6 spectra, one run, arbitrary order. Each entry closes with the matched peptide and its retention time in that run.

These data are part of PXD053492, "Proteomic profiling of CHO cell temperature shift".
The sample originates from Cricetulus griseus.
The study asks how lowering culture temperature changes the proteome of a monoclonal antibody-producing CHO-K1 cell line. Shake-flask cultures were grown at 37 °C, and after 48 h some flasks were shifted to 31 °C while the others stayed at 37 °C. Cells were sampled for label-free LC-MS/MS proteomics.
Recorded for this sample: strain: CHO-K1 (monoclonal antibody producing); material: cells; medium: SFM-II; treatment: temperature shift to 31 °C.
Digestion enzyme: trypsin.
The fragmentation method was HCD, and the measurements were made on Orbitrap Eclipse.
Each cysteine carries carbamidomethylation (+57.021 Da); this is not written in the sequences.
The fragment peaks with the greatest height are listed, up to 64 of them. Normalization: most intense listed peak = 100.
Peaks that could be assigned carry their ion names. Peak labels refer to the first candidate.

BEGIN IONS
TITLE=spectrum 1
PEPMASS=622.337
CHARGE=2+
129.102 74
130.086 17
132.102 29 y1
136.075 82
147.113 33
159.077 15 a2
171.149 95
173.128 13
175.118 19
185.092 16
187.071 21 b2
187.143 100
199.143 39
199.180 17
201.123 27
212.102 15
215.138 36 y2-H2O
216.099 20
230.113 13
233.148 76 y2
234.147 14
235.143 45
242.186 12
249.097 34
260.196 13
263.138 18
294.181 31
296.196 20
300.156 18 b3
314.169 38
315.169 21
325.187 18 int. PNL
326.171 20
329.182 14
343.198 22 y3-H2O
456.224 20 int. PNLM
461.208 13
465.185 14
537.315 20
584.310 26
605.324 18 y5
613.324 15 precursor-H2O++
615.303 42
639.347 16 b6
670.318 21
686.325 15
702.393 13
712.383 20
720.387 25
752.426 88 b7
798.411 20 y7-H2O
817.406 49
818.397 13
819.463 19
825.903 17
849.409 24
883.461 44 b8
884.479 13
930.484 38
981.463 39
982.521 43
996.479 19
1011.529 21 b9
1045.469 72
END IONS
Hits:
1) DAIKPNLMQTL, secure
Eluted at 89.5 min

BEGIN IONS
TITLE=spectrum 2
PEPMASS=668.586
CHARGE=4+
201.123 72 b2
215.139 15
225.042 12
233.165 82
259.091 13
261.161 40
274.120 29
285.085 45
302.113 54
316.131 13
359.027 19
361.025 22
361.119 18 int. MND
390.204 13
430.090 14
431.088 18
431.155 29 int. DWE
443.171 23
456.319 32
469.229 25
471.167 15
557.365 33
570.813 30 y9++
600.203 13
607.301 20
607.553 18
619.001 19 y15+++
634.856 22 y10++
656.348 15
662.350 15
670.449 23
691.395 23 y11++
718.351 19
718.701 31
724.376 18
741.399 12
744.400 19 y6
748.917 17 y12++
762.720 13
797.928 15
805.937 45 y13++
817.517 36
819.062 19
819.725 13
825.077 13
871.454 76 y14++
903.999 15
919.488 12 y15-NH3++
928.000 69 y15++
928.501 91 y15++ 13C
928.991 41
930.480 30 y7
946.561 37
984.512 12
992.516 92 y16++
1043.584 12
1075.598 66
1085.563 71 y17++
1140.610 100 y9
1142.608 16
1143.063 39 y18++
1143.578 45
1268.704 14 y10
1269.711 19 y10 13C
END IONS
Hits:
1) TVWDWELMNDIKPIWQRPSKE, secure
Eluted at 113.5 min

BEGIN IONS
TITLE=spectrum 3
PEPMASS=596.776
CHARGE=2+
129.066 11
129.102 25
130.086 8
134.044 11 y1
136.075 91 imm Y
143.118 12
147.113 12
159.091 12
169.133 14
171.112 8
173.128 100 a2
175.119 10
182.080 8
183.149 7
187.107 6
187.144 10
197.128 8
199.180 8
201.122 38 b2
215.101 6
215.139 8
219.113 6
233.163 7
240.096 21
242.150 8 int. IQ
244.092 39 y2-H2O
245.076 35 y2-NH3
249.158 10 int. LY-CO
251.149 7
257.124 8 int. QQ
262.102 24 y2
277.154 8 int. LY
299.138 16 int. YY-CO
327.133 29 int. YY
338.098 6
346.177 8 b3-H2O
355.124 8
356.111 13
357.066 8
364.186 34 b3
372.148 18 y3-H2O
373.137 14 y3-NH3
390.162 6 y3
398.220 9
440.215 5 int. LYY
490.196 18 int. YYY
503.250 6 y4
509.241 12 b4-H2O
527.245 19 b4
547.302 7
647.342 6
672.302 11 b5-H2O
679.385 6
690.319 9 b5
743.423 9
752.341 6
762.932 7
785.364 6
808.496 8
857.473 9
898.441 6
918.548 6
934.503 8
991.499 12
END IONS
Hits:
1) SLYYYIQQD, secure
Eluted at 92.4 min

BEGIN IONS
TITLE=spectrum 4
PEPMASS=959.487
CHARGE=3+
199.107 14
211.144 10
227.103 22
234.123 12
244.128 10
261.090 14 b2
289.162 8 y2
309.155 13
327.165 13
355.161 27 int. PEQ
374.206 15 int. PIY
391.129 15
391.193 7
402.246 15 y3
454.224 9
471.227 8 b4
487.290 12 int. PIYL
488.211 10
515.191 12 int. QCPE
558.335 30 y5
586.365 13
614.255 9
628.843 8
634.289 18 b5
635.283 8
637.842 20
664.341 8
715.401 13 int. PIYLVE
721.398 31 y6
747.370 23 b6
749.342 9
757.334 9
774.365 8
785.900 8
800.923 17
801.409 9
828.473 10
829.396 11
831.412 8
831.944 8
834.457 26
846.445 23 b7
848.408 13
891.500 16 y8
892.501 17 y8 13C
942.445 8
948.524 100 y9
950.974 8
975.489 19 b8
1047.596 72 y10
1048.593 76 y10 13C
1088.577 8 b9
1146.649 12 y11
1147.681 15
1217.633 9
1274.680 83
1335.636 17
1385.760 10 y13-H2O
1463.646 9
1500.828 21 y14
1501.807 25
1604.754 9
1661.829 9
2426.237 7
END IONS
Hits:
1) MEPIYLVEIQCPEQVVGGIYGVLNR, secure
Eluted at 136.4 min

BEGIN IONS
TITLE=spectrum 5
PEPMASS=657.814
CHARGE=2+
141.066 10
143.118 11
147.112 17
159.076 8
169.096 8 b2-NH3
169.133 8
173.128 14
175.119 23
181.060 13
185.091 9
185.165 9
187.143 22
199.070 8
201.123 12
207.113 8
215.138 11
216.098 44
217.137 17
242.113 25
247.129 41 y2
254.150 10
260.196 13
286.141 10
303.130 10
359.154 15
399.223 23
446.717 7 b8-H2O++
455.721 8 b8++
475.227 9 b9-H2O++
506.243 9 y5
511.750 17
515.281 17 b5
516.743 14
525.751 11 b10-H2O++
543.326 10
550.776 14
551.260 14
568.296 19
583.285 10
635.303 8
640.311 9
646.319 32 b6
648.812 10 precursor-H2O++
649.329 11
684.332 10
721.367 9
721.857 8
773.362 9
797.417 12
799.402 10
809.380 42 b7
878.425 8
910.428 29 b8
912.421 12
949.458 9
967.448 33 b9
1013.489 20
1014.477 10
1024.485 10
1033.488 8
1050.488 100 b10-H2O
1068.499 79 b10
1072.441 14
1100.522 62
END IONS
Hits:
1) KGTDIMYTGTID, secure
Eluted at 68.6 min

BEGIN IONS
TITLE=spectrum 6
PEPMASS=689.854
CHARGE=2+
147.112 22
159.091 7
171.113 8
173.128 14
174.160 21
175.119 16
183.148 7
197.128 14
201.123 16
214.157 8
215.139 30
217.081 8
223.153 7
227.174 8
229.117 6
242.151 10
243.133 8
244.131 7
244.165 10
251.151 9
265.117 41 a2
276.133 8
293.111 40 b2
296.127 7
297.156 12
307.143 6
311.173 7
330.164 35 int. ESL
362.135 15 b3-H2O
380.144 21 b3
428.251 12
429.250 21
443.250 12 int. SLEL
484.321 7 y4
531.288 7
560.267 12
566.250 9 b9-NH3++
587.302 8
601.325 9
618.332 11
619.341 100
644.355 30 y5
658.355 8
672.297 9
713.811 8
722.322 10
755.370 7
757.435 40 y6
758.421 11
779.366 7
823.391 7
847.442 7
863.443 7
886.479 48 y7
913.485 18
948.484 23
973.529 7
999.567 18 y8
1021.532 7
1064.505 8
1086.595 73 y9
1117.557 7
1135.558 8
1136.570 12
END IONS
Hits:
1) YESLELCRPVL, secure
Eluted at 87.6 min